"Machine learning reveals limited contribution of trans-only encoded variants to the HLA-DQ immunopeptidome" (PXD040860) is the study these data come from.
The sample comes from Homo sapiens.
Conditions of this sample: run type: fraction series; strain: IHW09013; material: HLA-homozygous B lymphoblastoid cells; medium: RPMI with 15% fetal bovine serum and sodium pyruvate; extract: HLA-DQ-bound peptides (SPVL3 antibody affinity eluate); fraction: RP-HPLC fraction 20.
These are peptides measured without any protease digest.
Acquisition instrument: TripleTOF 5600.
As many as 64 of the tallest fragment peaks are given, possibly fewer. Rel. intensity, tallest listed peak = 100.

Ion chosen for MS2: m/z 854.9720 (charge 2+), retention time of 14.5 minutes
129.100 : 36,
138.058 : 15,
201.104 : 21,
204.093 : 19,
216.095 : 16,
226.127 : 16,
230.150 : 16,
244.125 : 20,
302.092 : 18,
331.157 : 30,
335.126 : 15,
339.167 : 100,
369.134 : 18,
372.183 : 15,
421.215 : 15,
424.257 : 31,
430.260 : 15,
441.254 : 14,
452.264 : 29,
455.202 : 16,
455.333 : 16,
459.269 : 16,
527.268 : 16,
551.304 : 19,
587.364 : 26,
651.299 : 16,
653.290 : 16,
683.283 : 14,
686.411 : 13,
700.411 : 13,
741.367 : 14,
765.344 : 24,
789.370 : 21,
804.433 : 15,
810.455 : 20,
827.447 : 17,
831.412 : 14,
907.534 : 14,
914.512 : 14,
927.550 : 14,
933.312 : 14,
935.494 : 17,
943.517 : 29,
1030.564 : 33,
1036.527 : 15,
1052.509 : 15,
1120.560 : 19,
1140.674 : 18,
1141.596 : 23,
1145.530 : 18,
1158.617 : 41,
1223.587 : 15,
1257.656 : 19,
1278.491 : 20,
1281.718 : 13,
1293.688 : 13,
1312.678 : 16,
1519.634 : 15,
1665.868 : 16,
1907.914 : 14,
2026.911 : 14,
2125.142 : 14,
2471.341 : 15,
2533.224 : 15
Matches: {"[Gln->pyro-Glu]-QVQLVQSGAEVKKPGAS": "99%"}
Modifications: cyclisation to pyroglutamate on the N-terminus
Backbone bonds with an ion: 9 of 16
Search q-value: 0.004
Measured neutral mass: 1707.929 Da
Stretches of unproven order: Q1-Q3, G8-E10, P14-S17
Matched peaks:
- 331.157: y(4)
- 459.269: y(5)
- 587.364: y(6)
- 686.411: y(7)
- 943.517: y(10)
- 1030.564: y(11)
- 1158.617: y(12)
- 1257.656: y(13)
- 339.167: b(3)
- 452.264: b(4)
- 551.304: b(5)
- 216.095: y(3)-H2O
- 441.254: y(5)-H2O
- 1141.596: y(12)-NH3
- 424.257: a(4)
- 372.183: VQSG internal